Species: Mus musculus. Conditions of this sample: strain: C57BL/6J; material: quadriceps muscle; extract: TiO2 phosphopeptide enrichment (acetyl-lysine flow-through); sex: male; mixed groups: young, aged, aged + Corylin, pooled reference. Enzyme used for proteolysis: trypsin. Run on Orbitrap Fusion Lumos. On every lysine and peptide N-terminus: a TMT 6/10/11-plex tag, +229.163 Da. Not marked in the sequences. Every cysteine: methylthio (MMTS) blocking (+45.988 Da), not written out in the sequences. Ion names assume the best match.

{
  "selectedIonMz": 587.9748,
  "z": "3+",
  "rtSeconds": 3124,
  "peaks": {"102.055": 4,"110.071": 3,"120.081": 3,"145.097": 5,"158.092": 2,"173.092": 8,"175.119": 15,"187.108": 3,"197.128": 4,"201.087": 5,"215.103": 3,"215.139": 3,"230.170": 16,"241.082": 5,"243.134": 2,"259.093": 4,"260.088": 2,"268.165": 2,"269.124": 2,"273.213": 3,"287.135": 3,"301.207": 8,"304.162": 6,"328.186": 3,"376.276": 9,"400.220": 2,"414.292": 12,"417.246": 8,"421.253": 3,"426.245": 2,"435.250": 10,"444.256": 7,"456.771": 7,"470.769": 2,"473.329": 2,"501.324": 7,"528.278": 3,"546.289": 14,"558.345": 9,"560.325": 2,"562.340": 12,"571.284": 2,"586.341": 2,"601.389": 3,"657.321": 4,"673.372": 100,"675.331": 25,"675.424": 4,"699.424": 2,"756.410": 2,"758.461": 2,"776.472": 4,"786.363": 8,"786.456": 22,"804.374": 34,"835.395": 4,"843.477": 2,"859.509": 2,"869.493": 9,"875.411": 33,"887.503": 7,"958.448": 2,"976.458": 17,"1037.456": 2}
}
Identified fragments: immonium E = 102.06, internal TA-CO = 145.10, y1-NH3 = 158.09, internal TA = 173.09, y1 = 175.12, internal LT-H2O = 197.13, internal AE = 201.09, internal LT = 215.14, whole tag = 230.17, internal EE-H2O = 241.08, internal EL = 243.13, internal EE = 259.09, internal SGD = 260.09, a1 = 273.21, y2-NH3 = 287.14, b1 = 301.21, y2 = 304.16, y3-NH3 = 400.22, b2 = 414.29, y3 = 417.25, a3 = 473.33, b3 = 501.32, y4-H2O = 528.28, y4 = 546.29, b4 = 558.35, y5-H2O = 657.32, b5 = 673.37, y5 = 675.33, a6 = 758.46, y6-H2O = 786.36, b6 = 786.46, y6 = 804.37, a7 = 859.51, b7-H2O = 869.49, y7 = 875.41, b7 = 887.50, y8-H2O = 958.45, y8 = 976.46
First choice: AISGDLTAEEELER
Match confidence: 0.99
Modifications: only the fixed ones | Molecular formula: C71[13C]4H125N18[15N]O29 | Calculated mass: 1760.8995 Da | Intensity explained: 81% | Bond coverage: 13 of 13 | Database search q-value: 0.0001 | From protein: Voltage-dependent L-type calcium channel subunit alpha-1S (Cacna1s, Q02789) | Species: Mus musculus | Precursor neutral mass: 1760.903 Da